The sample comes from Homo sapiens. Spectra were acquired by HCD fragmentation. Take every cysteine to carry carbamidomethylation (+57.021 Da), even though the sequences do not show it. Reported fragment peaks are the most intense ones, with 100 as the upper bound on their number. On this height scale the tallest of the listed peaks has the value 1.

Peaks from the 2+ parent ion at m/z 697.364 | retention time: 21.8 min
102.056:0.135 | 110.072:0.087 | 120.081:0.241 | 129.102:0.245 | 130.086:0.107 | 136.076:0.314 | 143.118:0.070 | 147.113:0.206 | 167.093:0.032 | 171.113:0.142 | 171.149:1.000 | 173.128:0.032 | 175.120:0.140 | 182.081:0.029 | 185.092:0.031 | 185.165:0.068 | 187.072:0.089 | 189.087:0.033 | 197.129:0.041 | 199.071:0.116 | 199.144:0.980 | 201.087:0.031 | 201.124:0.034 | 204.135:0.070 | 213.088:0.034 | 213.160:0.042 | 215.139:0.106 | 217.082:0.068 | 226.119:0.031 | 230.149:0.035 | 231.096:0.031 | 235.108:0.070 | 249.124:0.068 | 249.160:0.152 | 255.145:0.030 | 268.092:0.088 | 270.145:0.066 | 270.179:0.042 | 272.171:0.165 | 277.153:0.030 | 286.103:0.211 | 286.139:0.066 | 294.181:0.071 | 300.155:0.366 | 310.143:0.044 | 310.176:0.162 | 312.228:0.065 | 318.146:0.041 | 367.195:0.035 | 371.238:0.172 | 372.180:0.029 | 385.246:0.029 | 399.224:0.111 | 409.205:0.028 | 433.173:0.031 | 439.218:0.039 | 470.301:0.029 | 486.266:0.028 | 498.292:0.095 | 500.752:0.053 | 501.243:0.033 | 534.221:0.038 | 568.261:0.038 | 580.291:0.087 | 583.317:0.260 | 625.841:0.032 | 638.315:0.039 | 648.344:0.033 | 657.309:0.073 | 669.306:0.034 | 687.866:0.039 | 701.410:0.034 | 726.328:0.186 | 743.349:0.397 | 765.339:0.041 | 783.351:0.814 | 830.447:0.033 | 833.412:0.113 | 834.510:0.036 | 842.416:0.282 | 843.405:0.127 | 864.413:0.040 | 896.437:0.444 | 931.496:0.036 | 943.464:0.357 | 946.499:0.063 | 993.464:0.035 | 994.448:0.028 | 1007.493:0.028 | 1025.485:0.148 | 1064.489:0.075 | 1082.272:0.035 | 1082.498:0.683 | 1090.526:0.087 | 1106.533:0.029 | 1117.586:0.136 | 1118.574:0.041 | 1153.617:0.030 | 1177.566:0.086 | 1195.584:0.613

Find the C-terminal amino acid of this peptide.
Lysine, written K.

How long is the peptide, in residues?
The peptide has 13 residues.

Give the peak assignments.
a2 171.149
b2 199.144
y7 783.351
y10 1082.498
y11 1195.584
y8 896.437
int LGE 300.155
imm(Y) 136.076
y1-H2O 129.102
y1 147.113
y6 726.328
y2 310.176
y9 1025.485
int LG 171.113
imm(E) 102.056
int VLGE 399.224
y1-NH3 130.086
b5 498.292
int GE 187.072
y11-H2O 1177.566
y10-H2O 1064.489
int LG-CO 143.118
int VL-CO 185.165
b3 312.228
int VLG 270.179
int VL 213.160
y7-H2O 765.339
y3 439.218
y4 568.261
int TE-H2O 213.088
y5 669.306
int TE 231.096
a5 470.301

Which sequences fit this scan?
VVLGEIGGTEEYK (99%)
Likely co-fragmented peptide: DTSFTVCPDVPR, 2+, precursor 697.32. Ions: y1 175.120, b2 217.082, y2 272.171, y3 371.238, y4 486.266, y5 583.317, y6 743.349, y7 842.416, y8 943.464